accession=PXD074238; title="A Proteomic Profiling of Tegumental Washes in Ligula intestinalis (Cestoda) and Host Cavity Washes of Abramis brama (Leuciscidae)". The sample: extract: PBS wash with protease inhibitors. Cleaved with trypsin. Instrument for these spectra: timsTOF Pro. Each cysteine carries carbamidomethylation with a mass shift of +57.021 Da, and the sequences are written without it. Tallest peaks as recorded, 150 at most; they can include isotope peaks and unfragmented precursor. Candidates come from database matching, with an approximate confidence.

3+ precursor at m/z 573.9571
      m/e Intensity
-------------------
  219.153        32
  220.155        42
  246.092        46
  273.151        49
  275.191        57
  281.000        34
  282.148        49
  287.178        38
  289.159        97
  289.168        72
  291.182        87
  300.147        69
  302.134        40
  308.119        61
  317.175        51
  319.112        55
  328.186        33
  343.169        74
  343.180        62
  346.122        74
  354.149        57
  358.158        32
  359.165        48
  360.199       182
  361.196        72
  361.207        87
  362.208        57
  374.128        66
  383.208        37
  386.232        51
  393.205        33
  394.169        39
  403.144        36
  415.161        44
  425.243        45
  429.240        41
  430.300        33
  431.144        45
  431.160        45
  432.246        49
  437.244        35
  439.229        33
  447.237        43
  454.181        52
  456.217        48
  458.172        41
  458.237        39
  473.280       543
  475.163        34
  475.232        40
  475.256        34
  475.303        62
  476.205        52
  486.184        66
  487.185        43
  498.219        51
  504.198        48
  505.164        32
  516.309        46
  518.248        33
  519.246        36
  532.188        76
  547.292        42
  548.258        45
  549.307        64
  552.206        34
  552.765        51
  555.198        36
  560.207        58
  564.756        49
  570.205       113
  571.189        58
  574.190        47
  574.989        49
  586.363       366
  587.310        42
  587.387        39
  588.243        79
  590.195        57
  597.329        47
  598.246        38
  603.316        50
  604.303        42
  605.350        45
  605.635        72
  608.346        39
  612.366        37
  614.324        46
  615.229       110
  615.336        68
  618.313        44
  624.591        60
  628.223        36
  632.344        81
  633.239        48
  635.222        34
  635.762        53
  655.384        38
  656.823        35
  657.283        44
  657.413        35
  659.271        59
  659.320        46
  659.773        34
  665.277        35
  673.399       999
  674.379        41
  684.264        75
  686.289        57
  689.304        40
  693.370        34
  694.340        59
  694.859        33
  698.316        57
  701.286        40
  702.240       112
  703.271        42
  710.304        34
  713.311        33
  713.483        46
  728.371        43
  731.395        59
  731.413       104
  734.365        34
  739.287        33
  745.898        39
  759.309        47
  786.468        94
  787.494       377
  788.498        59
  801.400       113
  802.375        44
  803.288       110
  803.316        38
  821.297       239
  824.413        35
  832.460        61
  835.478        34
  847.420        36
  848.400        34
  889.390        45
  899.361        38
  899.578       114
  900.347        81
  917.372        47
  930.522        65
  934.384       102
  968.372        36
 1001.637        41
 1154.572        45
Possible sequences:
- GMGTDEETIISILANR (prob. 99%)
Modified residues: none | Formula: C71H122N20O27S | Precursor mass error: -0.8 ppm | Matched intensity: 32% | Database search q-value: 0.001 | Measured neutral mass: 1718.849 Da | Order taken from the database: G1-G3, T4-T8, N15-R16
Annotated peaks: 289.159 -> y2 +NR, 360.199 -> y3 +A, 473.280 -> y4 +L, 586.363 -> y5 +I, 673.399 -> y6 +S, 786.468 -> y7 +I, 899.578 -> y8 +I, 246.092 -> b3 +GMG, 821.297 -> b8, 934.384 -> b9 +I, 343.169 -> y3-NH3, 655.384 -> y6-H2O, 702.240 -> b7-H2O, 803.288 -> b8-H2O, 346.122 -> int(TDE), 403.144 -> int(GTDE), 475.163 -> int(TDEE)